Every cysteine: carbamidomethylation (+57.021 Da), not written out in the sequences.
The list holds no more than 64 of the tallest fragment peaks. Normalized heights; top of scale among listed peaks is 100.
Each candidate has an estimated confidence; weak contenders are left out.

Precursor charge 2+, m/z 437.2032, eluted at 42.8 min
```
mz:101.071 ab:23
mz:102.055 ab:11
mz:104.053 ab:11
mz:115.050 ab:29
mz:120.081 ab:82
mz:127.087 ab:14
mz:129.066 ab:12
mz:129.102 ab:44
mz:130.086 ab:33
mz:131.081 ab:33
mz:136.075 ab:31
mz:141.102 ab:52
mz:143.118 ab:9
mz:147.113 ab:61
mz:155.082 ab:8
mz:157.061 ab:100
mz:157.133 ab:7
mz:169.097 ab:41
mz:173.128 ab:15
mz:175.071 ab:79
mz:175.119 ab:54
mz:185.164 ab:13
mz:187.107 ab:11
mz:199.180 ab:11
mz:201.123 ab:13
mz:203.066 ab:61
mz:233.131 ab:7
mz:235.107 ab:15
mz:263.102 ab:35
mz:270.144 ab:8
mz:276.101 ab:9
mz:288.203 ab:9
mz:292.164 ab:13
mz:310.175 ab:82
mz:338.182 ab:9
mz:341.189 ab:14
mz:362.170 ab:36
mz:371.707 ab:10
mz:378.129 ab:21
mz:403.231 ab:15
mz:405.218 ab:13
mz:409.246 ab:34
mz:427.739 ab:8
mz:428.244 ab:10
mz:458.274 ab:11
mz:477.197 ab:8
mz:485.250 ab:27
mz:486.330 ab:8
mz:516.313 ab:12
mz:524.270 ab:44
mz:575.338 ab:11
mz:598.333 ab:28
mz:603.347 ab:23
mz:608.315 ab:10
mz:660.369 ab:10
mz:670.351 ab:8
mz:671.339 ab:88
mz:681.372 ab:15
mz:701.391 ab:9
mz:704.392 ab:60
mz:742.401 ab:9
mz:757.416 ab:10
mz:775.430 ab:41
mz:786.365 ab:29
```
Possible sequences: {"SDFDVYK": 0.99}
Mods: none
Elemental formula: C40H56N8O14
Intensity explained: 45%
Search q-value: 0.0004
Precursor neutral mass: 872.392 Da
Order taken from the database: none
Explained peaks: {"120.081": "F immonium", "129.102": "y1-H2O", "130.086": "y1-NH3", "136.075": "Y immonium", "147.113": "y1", "175.071": "a2", "203.066": "b2", "292.164": "y2-H2O", "310.175": "y2", "362.170": "int FDV", "378.129": "int DFD", "409.246": "y3", "477.197": "int DFDV", "524.270": "y4", "671.339": "y5", "786.365": "y6"}

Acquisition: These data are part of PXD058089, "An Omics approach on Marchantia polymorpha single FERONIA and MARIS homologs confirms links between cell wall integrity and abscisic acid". Taxonomy: Marchantia polymorpha. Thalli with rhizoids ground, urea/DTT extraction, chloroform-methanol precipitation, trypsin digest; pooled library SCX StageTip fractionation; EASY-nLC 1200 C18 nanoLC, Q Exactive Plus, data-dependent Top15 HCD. The sample: run type: fraction series; material: thallus with rhizoids; pooled conditions: Tak-1, Tak-2, Mpfer-1, Mpmri-1; extract: strong cation exchange fractionation; fraction: SCX fraction 5. The proteins were cleaved with trypsin. Mass spectrometer: Q Exactive Plus. Fragmentation method: HCD.